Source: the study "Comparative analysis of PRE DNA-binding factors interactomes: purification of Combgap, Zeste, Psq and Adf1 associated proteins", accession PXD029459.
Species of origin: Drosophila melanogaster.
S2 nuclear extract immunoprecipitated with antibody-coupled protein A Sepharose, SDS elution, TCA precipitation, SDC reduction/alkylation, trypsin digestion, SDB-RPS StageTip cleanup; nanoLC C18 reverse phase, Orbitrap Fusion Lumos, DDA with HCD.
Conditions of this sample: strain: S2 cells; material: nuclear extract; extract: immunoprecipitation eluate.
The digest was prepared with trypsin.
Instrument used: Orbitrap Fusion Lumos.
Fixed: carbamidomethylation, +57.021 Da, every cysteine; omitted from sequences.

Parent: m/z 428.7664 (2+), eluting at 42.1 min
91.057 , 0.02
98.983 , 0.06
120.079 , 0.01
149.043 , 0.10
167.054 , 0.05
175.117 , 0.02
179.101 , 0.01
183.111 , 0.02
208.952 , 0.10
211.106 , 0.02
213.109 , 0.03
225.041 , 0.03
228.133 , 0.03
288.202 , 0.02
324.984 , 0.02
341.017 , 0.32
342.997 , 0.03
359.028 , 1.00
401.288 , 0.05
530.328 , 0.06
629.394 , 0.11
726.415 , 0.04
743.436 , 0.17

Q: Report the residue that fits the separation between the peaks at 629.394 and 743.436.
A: A gap of 114.042 fits asparagine (N), residue mass 114.043.

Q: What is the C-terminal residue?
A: Arginine, R.

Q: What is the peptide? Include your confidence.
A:
#1 LNVELIR, firm

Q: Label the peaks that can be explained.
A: 743.44 (y6) | 629.39 (y5) | 530.33 (y4) | 401.29 (y3) | 726.42 (y6-NH3) | 228.13 (b2) | 175.12 (y1) | 288.20 (y2) | 211.11 (b2-NH3)